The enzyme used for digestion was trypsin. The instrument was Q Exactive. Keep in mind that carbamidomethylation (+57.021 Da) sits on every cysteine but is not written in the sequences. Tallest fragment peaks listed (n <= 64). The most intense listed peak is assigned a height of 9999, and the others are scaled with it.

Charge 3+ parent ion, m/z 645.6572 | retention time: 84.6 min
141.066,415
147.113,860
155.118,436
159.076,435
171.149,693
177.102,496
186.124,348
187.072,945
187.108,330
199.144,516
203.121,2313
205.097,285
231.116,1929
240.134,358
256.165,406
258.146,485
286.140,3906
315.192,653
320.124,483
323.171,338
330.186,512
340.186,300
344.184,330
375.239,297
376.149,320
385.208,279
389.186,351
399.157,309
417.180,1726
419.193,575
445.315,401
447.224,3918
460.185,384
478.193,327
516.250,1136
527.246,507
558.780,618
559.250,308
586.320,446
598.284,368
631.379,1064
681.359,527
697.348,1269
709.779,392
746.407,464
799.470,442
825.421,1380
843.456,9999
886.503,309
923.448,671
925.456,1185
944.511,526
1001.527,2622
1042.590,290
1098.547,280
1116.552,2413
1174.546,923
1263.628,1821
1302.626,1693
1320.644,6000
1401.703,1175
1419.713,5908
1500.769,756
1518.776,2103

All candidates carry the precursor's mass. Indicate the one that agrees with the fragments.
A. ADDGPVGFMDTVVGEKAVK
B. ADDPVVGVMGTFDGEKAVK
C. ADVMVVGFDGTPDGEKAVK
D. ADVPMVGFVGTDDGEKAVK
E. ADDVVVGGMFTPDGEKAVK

Best fit: C
Matching b and y ions: 4 for A, 6 for B, 18 for C, 7 for D and 7 for E.

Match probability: 99%
What each peak is: 843.456 is y8 | 1320.644 is y13 | 1419.713 is y14 | 286.140 is b3 | 1001.527 is y10 | 1116.552 is y11 | 203.121 is int. VM-CO | 1518.776 is y15 | 231.116 is int. VM | 1263.628 is y12 | 417.180 is b4 | 1302.626 is y13-H2O | 825.421 is y16++ | 1401.703 is y14-H2O | 516.250 is b5 | 631.379 is y6 | 187.072 is b2 | 147.113 is y1 | 1500.769 is y15-H2O | 171.149 is int. VV-CO | 923.448 is y18-H2O++ | 558.780 is y11++ | 419.193 is int. VGFD | 944.511 is y9 | 199.144 is int. VV | 330.186 is int. VMV | 527.246 is int. PDGEK | 177.102 is int. GF-CO | 258.146 is a3 | 320.124 is int. GFD | 746.407 is y7 | 159.076 is a2 | 256.165 is int. VVG | 445.315 is y4 | 598.284 is int. PDGEKA | 389.186 is a4 | 205.097 is int. GF | 1098.547 is y11-H2O